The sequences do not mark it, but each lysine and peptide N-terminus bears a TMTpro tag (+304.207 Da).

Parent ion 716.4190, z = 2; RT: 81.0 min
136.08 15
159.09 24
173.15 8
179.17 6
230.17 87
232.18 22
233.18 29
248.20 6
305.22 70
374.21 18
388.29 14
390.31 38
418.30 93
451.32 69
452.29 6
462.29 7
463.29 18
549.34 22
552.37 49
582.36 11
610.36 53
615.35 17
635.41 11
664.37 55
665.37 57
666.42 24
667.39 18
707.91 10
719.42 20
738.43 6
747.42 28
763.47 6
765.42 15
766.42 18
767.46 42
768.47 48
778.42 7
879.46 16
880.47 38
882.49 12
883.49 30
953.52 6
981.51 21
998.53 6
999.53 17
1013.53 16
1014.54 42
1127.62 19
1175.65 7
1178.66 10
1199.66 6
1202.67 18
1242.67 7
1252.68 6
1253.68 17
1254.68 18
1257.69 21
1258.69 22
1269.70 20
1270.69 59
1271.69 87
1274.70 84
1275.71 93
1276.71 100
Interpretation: LMDTNTK picked at isotope +1
Estimated confidence: good
Mods: only the fixed ones
Matched intensity: 41%
Observed mass: 1430.823 Da (M+1 peak)
Order not shown by the fragments: none
Annotation: 418.30 (b1+), 305.22 (intact tag), 451.32 (y1+), 665.37 (b3+ 13C), 664.37 (b3+), 552.37 (y2+), 768.47 (y4+ 13C), 1014.54 (y6+ 13C), 767.46 (y4+), 390.31 (a1+), 880.47 (b5+ 13C), 883.49 (y5+ 13C), 666.42 (y3+), 549.34 (b2+), 766.42 (b4+ 13C), 879.46 (b5+), 1013.53 (y6+), 765.42 (b4+), 882.49 (y5+)

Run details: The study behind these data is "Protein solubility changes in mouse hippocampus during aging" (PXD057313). Sample from Mus musculus. Recorded for this sample: run type: fraction series; material: hippocampus; fraction: 6. The protease used was trypsin. Acquisition details: instrument Orbitrap Exploris 480, fragmentation HCD.